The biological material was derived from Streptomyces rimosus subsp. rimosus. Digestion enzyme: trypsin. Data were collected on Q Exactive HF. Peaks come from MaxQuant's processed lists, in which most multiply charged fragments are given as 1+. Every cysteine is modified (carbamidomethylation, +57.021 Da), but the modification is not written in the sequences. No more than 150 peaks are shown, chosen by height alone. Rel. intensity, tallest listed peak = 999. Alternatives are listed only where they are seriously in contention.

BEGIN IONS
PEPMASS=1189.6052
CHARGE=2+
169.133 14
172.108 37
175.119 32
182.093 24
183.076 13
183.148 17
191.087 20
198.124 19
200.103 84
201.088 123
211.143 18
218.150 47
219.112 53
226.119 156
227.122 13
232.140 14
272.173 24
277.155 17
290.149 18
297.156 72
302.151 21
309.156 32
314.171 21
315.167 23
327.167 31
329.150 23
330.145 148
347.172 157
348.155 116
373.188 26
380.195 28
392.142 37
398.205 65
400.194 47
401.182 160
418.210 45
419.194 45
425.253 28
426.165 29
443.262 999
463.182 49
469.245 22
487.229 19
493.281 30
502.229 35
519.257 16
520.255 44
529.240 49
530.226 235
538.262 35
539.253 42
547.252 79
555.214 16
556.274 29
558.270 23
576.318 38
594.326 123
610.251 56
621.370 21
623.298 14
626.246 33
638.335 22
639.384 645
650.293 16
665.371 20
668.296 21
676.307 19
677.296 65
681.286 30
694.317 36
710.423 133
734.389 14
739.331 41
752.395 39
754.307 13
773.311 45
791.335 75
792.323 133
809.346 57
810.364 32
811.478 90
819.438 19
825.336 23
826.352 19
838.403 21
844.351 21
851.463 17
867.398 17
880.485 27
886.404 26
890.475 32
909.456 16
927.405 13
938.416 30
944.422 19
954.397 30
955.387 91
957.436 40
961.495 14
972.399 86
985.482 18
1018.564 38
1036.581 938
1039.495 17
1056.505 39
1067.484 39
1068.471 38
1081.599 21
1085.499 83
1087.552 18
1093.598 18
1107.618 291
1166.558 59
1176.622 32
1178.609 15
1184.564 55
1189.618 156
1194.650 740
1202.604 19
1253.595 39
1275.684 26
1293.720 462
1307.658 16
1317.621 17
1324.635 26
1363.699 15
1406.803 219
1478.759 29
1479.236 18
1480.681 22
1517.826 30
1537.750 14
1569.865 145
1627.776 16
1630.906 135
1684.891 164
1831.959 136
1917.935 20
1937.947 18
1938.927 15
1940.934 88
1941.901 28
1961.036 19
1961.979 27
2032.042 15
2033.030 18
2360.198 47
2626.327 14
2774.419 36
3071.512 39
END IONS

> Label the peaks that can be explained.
{"172.11": "a2", "182.09": "b2-H2O", "183.08": "b2-NH3", "198.12": "internal PQ-CO", "200.10": "b2", "201.09": "internal AE", "218.15": "y2", "219.11": "internal AF", "226.12": "internal PQ", "227.12": "internal PQ+i", "277.16": "internal YL", "290.15": "internal AFA", "297.16": "internal APQ", "309.16": "internal PQT-H2O", "327.17": "internal PQT", "330.15": "b3-NH3", "347.17": "b3", "348.16": "internal FAE", "398.21": "internal APQT", "400.19": "b4-H2O", "401.18": "b4-NH3", "418.21": "b4", "419.19": "internal AFAE", "425.25": "y4-H2O", "426.17": "internal FDY", "443.26": "y4", "463.18": "internal AEFD", "493.28": "internal PVPQA", "519.26": "a5", "529.24": "b5-H2O", "530.23": "b5-NH3", "539.25": "internal FDYL", "547.25": "b5", "555.21": "internal EFDY", "594.33": "internal PQTAPV", "639.38": "y6", "676.31": "b6-H2O", "677.30": "b6-NH3", "694.32": "b6", "710.42": "y7", "791.34": "b7-H2O", "792.32": "b7-NH3", "809.35": "b7", "954.40": "b8-H2O", "955.39": "b8-NH3", "1018.56": "y10-H2O", "1036.58": "y10", "1067.48": "b9-H2O", "1068.47": "b9-NH3", "1085.50": "b9", "1107.62": "y11", "1166.56": "b10-H2O", "1184.56": "b10", "1194.65": "y12", "1253.60": "b11-H2O", "1293.72": "y13", "1324.64": "b12-H2O", "1406.80": "y14", "1569.87": "y15", "1684.89": "y16", "1831.96": "y17", "1917.94": "b18-H2O", "2032.04": "y19", "2033.03": "y19+i"}

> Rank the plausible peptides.
QAFAEFDYLVSAPQTAPVPQAK
Conf.: 99%
Competing matches: none in contention

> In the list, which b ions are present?
b2, b3, b4, b5, b6, b7, b9 and b10.